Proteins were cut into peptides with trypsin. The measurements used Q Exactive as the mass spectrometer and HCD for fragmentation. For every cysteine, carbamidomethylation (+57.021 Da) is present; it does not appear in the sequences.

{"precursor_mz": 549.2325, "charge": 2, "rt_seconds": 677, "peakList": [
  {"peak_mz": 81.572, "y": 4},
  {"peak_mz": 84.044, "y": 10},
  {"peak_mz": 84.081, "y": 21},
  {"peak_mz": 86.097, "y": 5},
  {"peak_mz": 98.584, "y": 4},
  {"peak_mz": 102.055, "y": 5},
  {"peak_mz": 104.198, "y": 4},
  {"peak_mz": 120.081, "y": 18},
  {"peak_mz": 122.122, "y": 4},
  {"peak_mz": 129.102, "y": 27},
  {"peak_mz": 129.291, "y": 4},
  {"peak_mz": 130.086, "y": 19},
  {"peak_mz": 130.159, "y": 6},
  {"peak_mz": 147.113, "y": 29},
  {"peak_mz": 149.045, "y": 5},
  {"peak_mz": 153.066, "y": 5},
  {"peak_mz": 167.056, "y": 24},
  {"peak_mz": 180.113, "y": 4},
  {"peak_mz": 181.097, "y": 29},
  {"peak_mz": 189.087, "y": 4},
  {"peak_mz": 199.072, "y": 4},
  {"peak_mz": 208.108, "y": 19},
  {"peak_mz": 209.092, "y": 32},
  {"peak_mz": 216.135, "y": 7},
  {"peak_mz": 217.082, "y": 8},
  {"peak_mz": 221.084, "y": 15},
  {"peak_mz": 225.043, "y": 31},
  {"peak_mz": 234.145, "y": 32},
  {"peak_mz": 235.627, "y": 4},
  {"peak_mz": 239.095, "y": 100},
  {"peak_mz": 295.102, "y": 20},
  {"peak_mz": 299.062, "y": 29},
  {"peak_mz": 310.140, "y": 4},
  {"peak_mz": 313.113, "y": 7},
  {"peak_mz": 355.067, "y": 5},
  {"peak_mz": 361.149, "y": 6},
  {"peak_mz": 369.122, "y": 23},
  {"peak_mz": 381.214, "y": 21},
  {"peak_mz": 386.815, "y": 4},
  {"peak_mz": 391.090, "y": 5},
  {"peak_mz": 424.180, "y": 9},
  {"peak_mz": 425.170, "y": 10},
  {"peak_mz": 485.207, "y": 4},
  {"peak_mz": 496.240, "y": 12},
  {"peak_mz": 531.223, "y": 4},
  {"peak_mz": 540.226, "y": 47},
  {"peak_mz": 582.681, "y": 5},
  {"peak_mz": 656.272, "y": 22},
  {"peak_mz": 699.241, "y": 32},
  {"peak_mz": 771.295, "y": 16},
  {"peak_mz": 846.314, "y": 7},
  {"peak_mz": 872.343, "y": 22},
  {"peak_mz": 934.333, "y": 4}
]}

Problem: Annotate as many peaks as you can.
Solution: [(540.23, "prec-H2O++"), (209.09, "b2-NH3"), (699.24, "b6-H2O"), (234.15, "y2"), (147.11, "y1"), (129.10, "y1-H2O"), (872.34, "y7"), (656.27, "y5"), (84.08, "Imm-K-NH3"), (381.21, "y3"), (208.11, "b2-H2O"), (130.09, "y1-NH3"), (120.08, "Imm-F"), (771.30, "y6"), (496.24, "y4"), (425.17, "b4-NH3"), (84.04, "Imm-Q-NH3"), (424.18, "b4-H2O"), (217.08, "TD internal"), (846.31, "b7-H2O"), (216.14, "y2-H2O"), (391.09, "DCD internal"), (199.07, "TD-H2O internal"), (310.14, "b3-NH3"), (189.09, "TD-CO internal"), (485.21, "y8++"), (934.33, "b8-NH3")]

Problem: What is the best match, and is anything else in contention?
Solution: QPTDCDFSK [near certain, 99%]

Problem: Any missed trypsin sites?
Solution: None were missed.

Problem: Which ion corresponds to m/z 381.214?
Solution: m/z 381.214 corresponds to y3, i.e. the last 3 residues (FSK), charge 1+.